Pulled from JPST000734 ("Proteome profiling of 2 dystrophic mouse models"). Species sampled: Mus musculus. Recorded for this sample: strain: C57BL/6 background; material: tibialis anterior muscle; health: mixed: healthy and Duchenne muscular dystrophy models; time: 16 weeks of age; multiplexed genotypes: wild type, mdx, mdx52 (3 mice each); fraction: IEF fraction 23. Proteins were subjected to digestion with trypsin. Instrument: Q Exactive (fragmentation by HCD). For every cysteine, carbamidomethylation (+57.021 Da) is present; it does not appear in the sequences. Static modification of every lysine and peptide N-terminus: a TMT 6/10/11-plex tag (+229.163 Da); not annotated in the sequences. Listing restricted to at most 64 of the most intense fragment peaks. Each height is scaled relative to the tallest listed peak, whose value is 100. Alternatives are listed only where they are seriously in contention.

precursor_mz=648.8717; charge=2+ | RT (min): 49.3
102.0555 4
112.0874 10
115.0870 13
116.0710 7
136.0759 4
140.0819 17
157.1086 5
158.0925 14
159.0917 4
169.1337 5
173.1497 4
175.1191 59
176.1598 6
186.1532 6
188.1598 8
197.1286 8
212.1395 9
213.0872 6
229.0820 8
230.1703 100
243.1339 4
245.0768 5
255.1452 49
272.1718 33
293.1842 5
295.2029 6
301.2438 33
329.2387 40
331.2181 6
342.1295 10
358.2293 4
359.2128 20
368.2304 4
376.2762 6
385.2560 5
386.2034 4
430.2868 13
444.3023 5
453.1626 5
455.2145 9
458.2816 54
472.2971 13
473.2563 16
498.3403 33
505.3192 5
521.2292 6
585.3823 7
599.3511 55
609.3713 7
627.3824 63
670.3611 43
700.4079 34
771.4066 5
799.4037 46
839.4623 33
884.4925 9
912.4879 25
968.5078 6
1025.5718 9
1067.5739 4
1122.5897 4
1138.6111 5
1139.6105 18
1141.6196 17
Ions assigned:
mz,ion
102.0555,imm(E)
112.0874,imm(R-NH3)
157.1086,y1-H2O
158.0925,y1-NH3
175.1191,y1
213.0872,int(PD)
230.1703,cleaved tag
243.1339,int(EL)
245.0768,int(DE)
255.1452,y2-NH3
272.1718,y2
301.2438,a1
329.2387,b1
342.1295,int(EPD)
368.2304,y3-NH3
385.2560,y3
430.2868,a2
455.2145,int(PDEL)
458.2816,b2
498.3403,y4
609.3713,y5-H2O
627.3824,y5
670.3611,b4
771.4066,a5
799.4037,b5
839.4623,y7
884.4925,a6
912.4879,b6
968.5078,y8
1025.5718,b7
Sequence: VEPDELLPR
Confidence: 0.99
Mods: only the fixed ones; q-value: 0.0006; Protein: Cardiomyopathy-associated protein 5 (Cmya5, E9QLJ0); Residues: 1132-1140; Species: Mus musculus; Precursor neutral mass: 1295.729 Da; Residues whose order the peaks leave open: P3-D4